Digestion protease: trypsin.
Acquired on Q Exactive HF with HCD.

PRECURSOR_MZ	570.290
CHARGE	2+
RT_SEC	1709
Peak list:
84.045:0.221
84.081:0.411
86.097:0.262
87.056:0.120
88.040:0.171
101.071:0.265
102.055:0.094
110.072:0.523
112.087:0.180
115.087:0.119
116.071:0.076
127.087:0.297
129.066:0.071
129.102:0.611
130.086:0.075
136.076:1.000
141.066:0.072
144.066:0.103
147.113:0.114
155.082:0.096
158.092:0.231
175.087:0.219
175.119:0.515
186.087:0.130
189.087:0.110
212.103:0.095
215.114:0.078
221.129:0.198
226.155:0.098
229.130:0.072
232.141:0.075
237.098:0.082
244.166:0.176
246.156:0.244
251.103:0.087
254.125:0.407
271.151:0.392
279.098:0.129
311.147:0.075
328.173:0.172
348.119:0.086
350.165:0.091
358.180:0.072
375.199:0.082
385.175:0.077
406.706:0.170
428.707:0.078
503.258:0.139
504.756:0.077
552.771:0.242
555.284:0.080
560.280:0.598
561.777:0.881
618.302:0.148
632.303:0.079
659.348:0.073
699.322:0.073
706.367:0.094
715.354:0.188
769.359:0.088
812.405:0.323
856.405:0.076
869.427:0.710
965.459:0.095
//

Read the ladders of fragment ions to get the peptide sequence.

The precursor appears at m/z 570.290 with charge 2+; its neutral mass is 1138.565 Da.

Starting from water plus a proton (19.018), the y series reads from the C-terminus:
y1 175.119: +156.101 = R
y2 232.141: +57.022 = G
y(n) 618.302: +386.161 = a stretch that the mass alone does not identify
y(n) 715.354: +97.052 = P
y(n) 812.405: +97.051 = P
y(n) 869.427: +57.022 = G
Gap between the last y ion and the whole peptide (MH+): 270.15 = a gap consistent with N + R

b series | from N-terminus | start H+ (1.007):
b2 271.151: +270.144 = a gap consistent with N + R
b3 328.173: +57.022 = G
b(n) 706.367: +378.194 = a stretch that the mass alone does not identify
b(n) 965.459: +259.092 = a gap consistent with C + R, or M + Q
Gap between the last b ion and the whole peptide (MH+, less water): 156.10 = R

b 706.367 plus y 618.302 differs from the neutral mass plus two protons by 184.09 = a gap consistent with P + S
b 706.367 plus y 232.141 differs from the neutral mass plus two protons by 202.07 = a gap consistent with A + M, or C + V, or D + S

From these steps alone: (270.144 Da)GPP(184.09 Da)(202.07 Da)GR.

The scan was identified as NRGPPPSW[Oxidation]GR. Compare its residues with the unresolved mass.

- NR: calculated 270.144, observed 270.144
- PS: calculated 184.085, observed 184.09
- W[Oxidation]: calculated 202.074, observed 202.07
Whole peptide: calculated 1138.563 Da, measured 1138.565.

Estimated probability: 90%
Assigned peaks: 175.119: y1, 232.141: y2, 618.302: y5, 715.354: y6, 358.180: y6^2+, 812.405: y7, 406.706: y7^2+, 869.427: y8, 271.151: b2, 328.173: b3, 706.367: b7, 965.459: b9, 158.092: y1-NH3, 215.114: y2-NH3, 504.756: y9-NH3^2+, 254.125: b2-NH3, 311.147: b3-NH3, 87.056: a1, 561.777: precursor-NH3^2+, 112.087: imm R-NH3